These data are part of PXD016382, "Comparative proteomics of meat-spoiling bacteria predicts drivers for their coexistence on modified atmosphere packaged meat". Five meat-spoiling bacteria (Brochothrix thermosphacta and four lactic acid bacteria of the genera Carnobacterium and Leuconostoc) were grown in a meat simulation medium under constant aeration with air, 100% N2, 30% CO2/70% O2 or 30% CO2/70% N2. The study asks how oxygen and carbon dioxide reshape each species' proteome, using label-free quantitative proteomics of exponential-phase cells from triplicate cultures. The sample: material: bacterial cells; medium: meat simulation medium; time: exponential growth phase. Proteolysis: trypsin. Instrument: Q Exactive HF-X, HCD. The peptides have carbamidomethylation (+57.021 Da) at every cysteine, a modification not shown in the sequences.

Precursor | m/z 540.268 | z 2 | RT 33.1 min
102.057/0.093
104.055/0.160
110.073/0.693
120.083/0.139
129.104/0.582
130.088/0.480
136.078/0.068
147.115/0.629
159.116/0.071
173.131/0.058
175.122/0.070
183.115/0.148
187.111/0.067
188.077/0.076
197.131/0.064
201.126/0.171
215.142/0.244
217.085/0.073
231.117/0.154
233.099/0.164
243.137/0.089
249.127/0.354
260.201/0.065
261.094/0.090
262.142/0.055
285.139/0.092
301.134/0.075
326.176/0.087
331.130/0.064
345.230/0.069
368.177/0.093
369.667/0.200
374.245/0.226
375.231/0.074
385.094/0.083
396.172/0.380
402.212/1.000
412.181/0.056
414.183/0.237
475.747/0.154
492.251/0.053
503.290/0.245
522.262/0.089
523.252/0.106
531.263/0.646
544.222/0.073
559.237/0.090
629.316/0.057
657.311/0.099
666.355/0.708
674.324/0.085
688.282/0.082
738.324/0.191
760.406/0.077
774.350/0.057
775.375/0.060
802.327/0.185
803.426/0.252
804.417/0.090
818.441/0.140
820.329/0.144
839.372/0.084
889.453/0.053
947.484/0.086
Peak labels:
- 102.057: a1
- 110.073: H immonium
- 120.083: F immonium
- 129.104: y1-18
- 130.088: y1-17
- 136.078: Y immonium
- 147.115: y1
- 249.127: a2
- 260.201: y2
- 285.139: int. FH
- 301.134: int. HY
- 374.245: y4
- 396.172: b3-18
- 402.212: y7(2+)
- 414.183: b3
- 475.747: y8(2+)
- 503.290: y5
- 531.263: parent-18(2+)
- 559.237: b4-18
- 666.355: y6
- 688.282: b5-18
- 802.327: b7-18
Putative peptide: EFHYEGGIK - very strong, 99%
Calculated mass: 1078.5084 Da; Explained intensity: 63%; Neutral mass: 1078.521 Da